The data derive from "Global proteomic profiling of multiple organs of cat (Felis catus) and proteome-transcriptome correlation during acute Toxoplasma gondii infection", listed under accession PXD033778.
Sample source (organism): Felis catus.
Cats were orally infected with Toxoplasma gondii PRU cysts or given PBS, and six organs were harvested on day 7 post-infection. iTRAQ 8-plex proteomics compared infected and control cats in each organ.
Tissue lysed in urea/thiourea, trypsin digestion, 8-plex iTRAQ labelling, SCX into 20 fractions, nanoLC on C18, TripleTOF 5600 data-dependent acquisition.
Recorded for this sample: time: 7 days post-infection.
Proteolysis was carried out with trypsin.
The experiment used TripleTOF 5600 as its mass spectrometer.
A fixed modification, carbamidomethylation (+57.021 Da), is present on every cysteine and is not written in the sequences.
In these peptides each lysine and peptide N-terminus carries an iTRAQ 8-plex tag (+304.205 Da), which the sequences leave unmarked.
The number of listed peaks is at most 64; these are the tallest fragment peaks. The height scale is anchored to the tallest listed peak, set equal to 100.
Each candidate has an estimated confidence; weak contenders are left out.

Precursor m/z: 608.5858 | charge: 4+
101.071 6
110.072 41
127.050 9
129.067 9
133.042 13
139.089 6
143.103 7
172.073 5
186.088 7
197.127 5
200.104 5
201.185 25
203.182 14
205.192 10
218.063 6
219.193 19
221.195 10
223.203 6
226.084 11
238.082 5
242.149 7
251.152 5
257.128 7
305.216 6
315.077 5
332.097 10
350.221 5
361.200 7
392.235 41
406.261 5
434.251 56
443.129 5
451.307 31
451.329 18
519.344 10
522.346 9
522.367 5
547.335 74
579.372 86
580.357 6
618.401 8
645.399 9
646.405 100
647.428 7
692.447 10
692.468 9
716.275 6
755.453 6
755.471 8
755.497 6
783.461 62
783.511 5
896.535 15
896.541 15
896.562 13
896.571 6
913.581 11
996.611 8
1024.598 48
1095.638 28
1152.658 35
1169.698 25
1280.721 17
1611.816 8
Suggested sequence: EIVHLQAGQCGNQIGAK
Match confidence: 50%
Alternative assignments: EIVHIQAGQCGNQIGAK [50%]
Ions assigned (best match):
- 101.071: Imm-Q
- 110.072: Imm-H
- 133.042: Imm-C(cam)
- 186.088: GQ internal
- 242.149: LQ internal
- 332.097: CGN internal
- 392.235: b4++
- 406.261: a1+
- 434.251: b1+
- 451.307: y1+
- 519.344: a2+
- 522.346: y2+
- 547.335: b2+
- 579.372: y3+
- 618.401: a3+
- 646.405: b3+
- 692.447: y4+
- 755.471: a4+
- 783.461: b4+
- 896.541: b5+
- 996.611: a6+
- 1024.598: b6+
- 1095.638: b7+
- 1152.658: b8+
- 1280.721: b9+
- 1611.816: b12+